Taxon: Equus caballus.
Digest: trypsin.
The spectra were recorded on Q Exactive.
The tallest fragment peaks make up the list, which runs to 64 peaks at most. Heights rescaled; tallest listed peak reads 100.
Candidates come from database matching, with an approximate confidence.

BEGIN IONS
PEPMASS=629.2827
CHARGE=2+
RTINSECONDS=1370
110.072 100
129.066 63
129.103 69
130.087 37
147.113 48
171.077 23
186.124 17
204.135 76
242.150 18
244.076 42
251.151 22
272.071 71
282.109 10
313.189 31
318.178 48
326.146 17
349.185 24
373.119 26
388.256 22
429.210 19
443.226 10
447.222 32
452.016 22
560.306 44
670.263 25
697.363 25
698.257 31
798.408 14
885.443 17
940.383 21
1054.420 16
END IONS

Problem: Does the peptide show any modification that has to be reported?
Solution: Yes, cyclisation to pyroglutamate on the N-terminus and carbamidomethylation on C2.

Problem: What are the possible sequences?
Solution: {"[-17.0265]-QC[+57.0215]TSTHLENGK": "confident"}

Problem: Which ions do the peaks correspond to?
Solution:
H immonium	110.072
y1-H2O	129.103
y1-NH3	130.087
y1	147.113
y2-H2O	186.124
y2	204.135
a2	244.076
internal HL	251.151
b2	272.071
y3	318.178
internal STH	326.146
y6 2+	349.185
b3	373.119
y4-H2O	429.210
y8 2+	443.226
y4	447.222
y5	560.306
a6	670.263
y6	697.363
b6	698.257
y7	798.408
y8	885.443
b8	940.383
b9	1054.420

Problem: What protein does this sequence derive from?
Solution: Complement factor H (CFH, A0A9L0SDG6), residues 122 to 132.

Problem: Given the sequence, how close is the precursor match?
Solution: The mass error is +4.2 ppm, as the calculated m/z is 629.2801.

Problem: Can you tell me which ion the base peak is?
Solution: The ion H immonium gives the peak at m/z 110.072; it corresponds to the immonium ion of histidine.

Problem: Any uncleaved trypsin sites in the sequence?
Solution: None present.